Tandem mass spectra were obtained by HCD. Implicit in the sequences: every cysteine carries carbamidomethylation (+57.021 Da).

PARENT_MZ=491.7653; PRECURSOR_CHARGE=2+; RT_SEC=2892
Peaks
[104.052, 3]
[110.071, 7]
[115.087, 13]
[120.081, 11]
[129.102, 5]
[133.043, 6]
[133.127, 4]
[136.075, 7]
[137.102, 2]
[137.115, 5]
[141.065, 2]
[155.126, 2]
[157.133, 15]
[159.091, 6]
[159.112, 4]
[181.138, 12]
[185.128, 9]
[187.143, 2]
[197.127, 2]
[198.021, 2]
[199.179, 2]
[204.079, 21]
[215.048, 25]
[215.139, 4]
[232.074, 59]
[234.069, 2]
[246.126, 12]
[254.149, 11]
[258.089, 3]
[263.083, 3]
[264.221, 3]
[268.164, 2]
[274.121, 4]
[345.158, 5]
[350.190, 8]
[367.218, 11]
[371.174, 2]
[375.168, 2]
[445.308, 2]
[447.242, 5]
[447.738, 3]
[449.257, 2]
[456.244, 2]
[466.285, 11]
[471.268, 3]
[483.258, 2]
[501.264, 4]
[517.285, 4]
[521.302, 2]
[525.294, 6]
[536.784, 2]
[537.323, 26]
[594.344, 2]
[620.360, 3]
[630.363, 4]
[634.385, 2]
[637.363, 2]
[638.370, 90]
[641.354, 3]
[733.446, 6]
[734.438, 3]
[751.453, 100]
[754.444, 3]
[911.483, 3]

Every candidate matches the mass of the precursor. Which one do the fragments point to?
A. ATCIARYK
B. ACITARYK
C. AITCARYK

ACITARYK, listed as B. Matched b and y ions per candidate: 4 for A, 8 for B and 5 for C.

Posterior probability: 90%
Annotated peaks: {"y6+": 751.45, "y5+": 638.37, "b2+": 232.07, "y4+": 537.32, "a2+": 204.08, "y3+": 466.29, "y6-H2O++": 367.22, "immonium Y": 136.08, "immonium C(cam)": 133.04, "y6-H2O+": 733.45, "y7-H2O++": 447.24, "b3+": 345.16, "y1-H2O+": 129.10, "internal IT": 215.14, "y7-NH3++": 447.74, "y7+": 911.48, "y6-NH3+": 734.44, "y5-H2O+": 620.36, "y7++": 456.24, "y3-NH3+": 449.26, "precursor-NH3++": 483.26}